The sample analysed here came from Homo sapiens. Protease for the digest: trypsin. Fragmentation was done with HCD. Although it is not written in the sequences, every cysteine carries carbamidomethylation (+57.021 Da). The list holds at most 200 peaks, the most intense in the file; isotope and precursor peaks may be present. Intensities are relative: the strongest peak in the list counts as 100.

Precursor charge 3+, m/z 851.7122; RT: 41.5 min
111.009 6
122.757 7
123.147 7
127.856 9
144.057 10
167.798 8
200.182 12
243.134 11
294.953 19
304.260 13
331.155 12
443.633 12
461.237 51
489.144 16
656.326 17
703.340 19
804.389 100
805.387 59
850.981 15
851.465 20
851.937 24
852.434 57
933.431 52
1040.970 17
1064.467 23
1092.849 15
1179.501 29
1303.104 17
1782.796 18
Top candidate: GSVSETIVIDDEEDMETNQGQEK
ID confidence: high
Modifications: none | Formula: C102H165N27O47S | Bonds covered: 6 of 22 | Protein match: Zinc finger MYM-type protein 2 (ZMYM2, Q9UBW7) | Protein positions: 111-133
Interpreted peaks: 461.237 is y4, 656.326 is b7-H2O, 703.340 is y6, 804.389 is y7, 805.387 is y7 M+1, 933.431 is y8, 1064.467 is y9, 1179.501 is y10